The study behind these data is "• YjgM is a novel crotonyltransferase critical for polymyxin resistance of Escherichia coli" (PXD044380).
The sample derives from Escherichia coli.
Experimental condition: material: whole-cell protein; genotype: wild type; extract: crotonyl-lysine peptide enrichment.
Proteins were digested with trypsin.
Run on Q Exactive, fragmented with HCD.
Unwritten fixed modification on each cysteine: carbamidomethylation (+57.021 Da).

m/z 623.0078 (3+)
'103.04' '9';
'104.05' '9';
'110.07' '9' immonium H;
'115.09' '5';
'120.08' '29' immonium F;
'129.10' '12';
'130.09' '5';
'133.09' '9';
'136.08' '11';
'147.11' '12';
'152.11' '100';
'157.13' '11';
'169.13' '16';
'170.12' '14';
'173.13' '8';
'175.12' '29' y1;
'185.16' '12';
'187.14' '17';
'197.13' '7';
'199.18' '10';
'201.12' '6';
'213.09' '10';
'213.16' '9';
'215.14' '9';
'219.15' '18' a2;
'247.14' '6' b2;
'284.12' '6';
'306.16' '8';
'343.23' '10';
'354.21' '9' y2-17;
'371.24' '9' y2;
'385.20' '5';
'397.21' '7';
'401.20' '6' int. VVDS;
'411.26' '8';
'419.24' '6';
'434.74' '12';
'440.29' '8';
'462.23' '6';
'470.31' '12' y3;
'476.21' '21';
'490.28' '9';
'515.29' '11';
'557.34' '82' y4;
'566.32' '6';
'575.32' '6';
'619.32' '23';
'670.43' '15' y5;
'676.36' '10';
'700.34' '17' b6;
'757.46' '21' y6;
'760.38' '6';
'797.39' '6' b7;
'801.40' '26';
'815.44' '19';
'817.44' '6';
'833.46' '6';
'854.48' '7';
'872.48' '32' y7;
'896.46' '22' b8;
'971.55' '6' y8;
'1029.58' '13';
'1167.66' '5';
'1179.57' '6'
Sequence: VFQTHSPVVDSISVK(+68.03)R [almost certain, 99%]
Chemical formula: C84H135N23O25
Theoretical neutral mass: 1865.9999 Da
Intensity explained: 37%
Backbone bonds with an ion: 11 of 15
From protein: Large ribosomal subunit protein bL19 (rplS, P0A7K8)
Organism: Escherichia coli